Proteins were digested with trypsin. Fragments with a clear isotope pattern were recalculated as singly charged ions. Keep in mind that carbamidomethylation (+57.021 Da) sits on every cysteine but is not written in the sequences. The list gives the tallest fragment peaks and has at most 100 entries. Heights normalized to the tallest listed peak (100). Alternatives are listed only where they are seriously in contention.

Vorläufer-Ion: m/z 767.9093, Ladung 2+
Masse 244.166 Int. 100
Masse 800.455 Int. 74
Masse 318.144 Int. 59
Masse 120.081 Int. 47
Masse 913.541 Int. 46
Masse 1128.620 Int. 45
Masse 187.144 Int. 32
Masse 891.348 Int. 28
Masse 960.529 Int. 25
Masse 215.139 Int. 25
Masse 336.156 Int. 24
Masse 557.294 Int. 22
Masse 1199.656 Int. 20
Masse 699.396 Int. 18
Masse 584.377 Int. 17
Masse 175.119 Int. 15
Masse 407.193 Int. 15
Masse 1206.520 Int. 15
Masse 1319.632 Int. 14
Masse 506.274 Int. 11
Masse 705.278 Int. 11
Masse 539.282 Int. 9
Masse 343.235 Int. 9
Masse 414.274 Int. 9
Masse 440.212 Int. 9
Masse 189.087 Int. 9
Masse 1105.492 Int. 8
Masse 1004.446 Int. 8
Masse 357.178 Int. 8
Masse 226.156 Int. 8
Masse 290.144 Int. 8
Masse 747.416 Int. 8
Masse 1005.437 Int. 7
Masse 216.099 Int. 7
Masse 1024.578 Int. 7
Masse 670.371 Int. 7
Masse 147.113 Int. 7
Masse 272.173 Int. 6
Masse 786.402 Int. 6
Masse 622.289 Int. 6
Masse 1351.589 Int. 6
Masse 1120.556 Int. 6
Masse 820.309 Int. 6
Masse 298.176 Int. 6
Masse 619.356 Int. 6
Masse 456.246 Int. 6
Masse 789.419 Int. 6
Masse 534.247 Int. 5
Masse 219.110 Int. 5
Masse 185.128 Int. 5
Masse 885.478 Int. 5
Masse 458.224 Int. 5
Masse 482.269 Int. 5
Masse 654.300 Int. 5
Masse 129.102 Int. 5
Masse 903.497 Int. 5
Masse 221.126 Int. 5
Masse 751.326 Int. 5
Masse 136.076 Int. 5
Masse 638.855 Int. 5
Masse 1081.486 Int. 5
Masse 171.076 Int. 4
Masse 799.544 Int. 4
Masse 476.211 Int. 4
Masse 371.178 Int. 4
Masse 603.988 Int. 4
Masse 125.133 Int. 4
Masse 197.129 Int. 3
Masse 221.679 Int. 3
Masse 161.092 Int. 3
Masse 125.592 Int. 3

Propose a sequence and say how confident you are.
STFASQITN(+0.98)GLAVPK - 99%

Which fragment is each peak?
mz,ion
120.08,immonium F
129.10,y1-H2O
147.11,y1
161.09,a2
171.08,b2-H2O
185.13,internal LA
187.14,internal IT-CO
189.09,b2
197.13,internal VP
215.14,internal IT
216.10,internal SQ
226.16,y2-H2O
244.17,y2
318.14,b3-H2O
336.16,b3
343.24,y3
357.18,internal N(+0.98)GLA
407.19,b4
414.27,y4
458.22,internal QITN(+0.98)
476.21,b5-H2O
584.38,y6
622.29,b6
699.40,y7
800.46,y8
913.54,y9
1024.58,y10-NH3
1128.62,y11
1199.66,y12